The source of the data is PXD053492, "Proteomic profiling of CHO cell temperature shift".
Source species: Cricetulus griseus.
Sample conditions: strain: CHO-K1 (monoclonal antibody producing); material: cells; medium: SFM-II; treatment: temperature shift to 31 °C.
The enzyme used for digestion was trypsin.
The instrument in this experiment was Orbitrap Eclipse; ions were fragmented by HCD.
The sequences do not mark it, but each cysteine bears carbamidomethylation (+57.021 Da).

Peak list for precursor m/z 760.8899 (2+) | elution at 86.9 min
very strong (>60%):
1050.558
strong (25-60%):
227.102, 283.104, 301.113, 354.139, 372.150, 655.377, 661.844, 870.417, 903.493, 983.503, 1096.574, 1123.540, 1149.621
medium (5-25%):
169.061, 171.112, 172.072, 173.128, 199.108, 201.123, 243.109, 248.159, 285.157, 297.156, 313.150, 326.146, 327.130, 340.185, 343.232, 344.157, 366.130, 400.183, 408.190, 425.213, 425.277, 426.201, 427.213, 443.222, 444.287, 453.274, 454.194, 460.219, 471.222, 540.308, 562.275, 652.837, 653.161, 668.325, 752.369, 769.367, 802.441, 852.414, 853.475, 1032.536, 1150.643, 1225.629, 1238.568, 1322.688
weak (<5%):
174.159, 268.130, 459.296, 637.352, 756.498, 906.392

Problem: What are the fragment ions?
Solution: y3 = 343.232, y4 = 444.287, y6 = 655.377, y7 = 802.441, y8 = 903.493, y9 = 1050.558, y10 = 1149.621, b3 = 301.113, b4 = 372.150, b5 = 471.222, y5-H2O = 540.308, y9-H2O = 1032.536, b2-H2O = 169.061, b3-H2O = 283.104, b4-H2O = 354.139, b5-NH3 = 454.194, a4 = 344.157, a5 = 443.222, precursor-NH3^2+ = 752.369, internal GNA = 243.109, internal PNT = 313.150, internal TFPN = 460.219

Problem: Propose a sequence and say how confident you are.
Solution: EGNAVFTFPNTPVK [high, 99%]
Likely co-fragmented peptide: NGLDPDTSYNIWK, charge 2, m/z 761.86; its peaks: b2 = 172.072, b3 = 285.157, b4 = 400.183, y9 = 1123.540, y10 = 1238.568